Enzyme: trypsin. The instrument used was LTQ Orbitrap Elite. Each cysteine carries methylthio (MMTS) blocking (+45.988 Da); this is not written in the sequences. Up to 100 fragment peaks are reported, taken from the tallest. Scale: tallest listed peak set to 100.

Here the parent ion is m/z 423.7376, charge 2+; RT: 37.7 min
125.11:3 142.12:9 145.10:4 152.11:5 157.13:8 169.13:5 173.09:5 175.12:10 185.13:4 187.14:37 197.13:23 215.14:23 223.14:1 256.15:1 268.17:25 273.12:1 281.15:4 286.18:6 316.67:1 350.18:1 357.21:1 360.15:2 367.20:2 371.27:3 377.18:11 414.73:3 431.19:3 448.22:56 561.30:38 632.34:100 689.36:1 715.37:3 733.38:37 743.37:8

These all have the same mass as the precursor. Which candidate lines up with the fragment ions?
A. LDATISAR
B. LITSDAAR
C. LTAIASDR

Chosen: C (LTAIASDR). b and y ions matched: 3 for A, 3 for B and 11 for C.

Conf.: 99%
Fragment ions:
  175.12 y1
  377.18 y3
  448.22 y4
  561.30 y5
  281.15 y5++
  632.34 y6
  316.67 y6++
  733.38 y7
  367.20 y7++
  215.14 b2
  286.18 b3
  273.12 y2-NH3
  360.15 y3-NH3
  431.19 y4-NH3
  715.37 y7-H2O
  197.13 b2-H2O
  268.17 b3-H2O
  187.14 a2
  414.73 p-H2O++
  145.10 internal-TA-CO
  157.13 internal-AI-CO
  173.09 internal-TA
  185.13 internal-AI